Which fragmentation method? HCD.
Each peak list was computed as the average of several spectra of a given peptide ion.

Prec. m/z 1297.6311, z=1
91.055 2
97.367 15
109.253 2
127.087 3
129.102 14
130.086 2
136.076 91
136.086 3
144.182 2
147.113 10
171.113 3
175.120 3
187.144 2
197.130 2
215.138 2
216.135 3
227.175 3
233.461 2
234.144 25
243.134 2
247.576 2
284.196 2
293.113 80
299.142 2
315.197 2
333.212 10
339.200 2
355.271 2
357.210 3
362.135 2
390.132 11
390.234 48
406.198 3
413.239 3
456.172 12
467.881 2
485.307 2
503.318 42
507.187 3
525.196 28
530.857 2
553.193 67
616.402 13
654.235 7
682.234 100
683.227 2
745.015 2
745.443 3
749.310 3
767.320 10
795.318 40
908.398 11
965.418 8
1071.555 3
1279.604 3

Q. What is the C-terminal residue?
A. Lysine, symbol K.

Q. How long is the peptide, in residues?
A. 11 residues long.

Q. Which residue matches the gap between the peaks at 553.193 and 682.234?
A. Observed 129.041, residue mass 129.043, matched to glutamate (E).

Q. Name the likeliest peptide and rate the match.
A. Q[Gln->pyro-Glu]DYYEILGVSK - confident, 99%

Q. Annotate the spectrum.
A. 129.102 [y_1-H2O], 136.076 [imm. Y], 147.113 [y_1], 171.113 [internal-LG], 215.138 [internal-EI-CO], 216.135 [y_2-H2O], 227.175 [internal-IL], 234.144 [y_2], 243.134 [internal-EI], 284.196 [internal-ILG], 293.113 [internal-YE], 315.197 [y_3-H2O], 333.212 [y_3], 357.210 [internal-LGVS], 362.135 [a_3], 390.132 [b_3], 390.234 [y_4], 406.198 [internal-YEI], 413.239 [internal-EILG], 456.172 [internal-YYE], 485.307 [y_5-H2O], 503.318 [y_5], 525.196 [a_4], 553.193 [b_4], 616.402 [y_6], 654.235 [a_5], 682.234 [b_5], 683.227 [b_5 M+1], 745.443 [y_7], 767.320 [a_6], 795.318 [b_6], 908.398 [b_7], 965.418 [b_8]

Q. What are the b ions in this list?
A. b3, b4, b5, b6, b7 and b8.

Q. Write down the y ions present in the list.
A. y1, y2, y3, y4, y5, y6 and y7.

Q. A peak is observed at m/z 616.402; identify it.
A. m/z 616.402 corresponds to y_6, i.e. the last 6 residues (ILGVSK), charge 1+.